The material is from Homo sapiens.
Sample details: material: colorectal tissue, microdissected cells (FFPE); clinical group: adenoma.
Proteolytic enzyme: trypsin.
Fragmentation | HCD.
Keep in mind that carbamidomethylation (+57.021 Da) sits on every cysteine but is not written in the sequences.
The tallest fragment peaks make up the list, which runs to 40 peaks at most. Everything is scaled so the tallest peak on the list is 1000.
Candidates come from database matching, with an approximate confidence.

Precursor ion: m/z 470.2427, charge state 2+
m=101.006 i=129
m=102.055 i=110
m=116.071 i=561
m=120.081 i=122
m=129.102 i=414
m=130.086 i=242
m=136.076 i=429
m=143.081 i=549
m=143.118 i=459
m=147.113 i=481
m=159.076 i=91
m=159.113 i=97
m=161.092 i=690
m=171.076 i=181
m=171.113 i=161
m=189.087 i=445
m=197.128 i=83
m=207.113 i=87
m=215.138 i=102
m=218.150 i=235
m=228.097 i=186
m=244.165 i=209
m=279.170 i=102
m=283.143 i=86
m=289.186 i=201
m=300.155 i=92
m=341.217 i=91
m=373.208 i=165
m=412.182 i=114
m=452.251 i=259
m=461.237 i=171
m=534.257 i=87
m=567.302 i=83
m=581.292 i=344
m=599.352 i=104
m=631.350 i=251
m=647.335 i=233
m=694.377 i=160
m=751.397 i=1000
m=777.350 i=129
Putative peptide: STGLQ[Deamidated]YAAK
Estimated confidence: tentative
Other contenders: STGLEYAAK [speculative]
More than one peptide fits the precursor and some of the fragments.
Measured neutral mass: 938.471 Da
What each peak is for the leading candidate: {"129.102": "y_1-H2O", "130.086": "y_1-NH3", "136.076": "Y immonium", "143.081": "int(AA)", "143.118": "int(GL-CO)", "147.113": "y_1", "159.076": "int(TG)", "161.092": "a_2", "171.076": "b_2-H2O", "171.113": "int(GL)", "189.087": "b_2", "218.150": "y_2", "228.097": "b_3-H2O", "289.186": "y_3", "300.155": "int(GLQ[Deamidated])", "452.251": "y_4", "461.237": "p-H2O 2+", "581.292": "y_5", "694.377": "y_6", "751.397": "y_7"}